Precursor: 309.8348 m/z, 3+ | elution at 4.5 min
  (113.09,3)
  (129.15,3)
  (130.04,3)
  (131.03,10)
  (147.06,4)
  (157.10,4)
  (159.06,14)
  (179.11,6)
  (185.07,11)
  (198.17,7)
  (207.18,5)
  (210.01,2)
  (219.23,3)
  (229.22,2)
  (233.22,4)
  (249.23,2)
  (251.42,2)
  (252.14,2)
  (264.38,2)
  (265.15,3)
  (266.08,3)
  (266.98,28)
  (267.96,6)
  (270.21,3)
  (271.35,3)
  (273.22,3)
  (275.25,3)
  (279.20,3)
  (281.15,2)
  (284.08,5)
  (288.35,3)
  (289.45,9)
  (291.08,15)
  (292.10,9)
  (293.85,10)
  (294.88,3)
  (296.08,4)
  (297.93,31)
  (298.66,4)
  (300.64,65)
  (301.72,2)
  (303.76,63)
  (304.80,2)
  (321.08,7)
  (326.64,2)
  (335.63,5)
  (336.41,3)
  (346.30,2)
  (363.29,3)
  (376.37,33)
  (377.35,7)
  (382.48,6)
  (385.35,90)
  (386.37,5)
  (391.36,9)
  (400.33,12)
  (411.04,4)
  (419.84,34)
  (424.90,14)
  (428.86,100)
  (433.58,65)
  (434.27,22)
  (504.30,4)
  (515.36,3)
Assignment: ASVKEEHK
Chance of being right: 0.99
Modifications: none
Formula: C39H66N12O14
Share of listed intensity explained: 39%
Bond coverage: 5 of 7
Protein: Dihydrolipoyl dehydrogenase (acoL, Q18CC1)
Position in protein: 234-241
Neutral mass: 926.483 Da
Residues the ladder does not order: V3-E5
Ion assignments: 131.03 is a2; 147.06 is y1; 159.06 is b2; 185.07 is b4-NH3 2+ or b4-H2O 2+; 284.08 is y2; 303.76 is precursor-H2O 3+; 385.35 is y6 2+; 391.36 is b7 2+; 428.86 is y7 2+; 515.36 is b5

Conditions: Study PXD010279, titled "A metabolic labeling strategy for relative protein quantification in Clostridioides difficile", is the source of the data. The sample was obtained from Clostridioides difficile 630. Protein cleavage by trypsin. The mass spectrometer used was LTQ Orbitrap Velos, with CID as the fragmentation method. Low-resolution MS/MS; allow 0.5 m/z on fragment masses.